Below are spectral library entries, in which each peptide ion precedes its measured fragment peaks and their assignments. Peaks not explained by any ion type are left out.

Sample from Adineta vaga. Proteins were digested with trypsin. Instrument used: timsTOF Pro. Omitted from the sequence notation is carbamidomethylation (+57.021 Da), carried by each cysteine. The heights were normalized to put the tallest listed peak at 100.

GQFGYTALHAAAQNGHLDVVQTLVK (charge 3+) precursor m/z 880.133
BEGIN PEAKS
> 553.241:1 <b5>
> 832.461:2 <y16^2+>
> 901.537:2 <y8>
> 975.468:1 <b9>
> 1014.619:2 <y9>
> 1151.685:1 <y10>
> 1521.838:1 <y14>
> 1624.765:2 <b16>
> 1737.846:2 <b17>
> 1800.974:4 <y17>
> 1914.057:3 <y18>
> 1951.942:1 <b19>
> 1985.101:3 <y19>
> 2051.010:2 <b20>
> 2086.138:2 <y20>
> 2179.062:1 <b21>
> 2249.210:4 <y21>
> 2262.110:2 <b22-H2O>
> 2280.125:2 <b22>
> 2306.228:9 <y22>
> 2375.185:1 <b23-H2O>
> 2393.198:2 <b23>
> 2435.281:2 <y23-H2O>
> 2453.298:15 <y23>
> 2492.268:1 <b24>
> 2638.379:100 <prec>
END PEAKS
How sure: 99%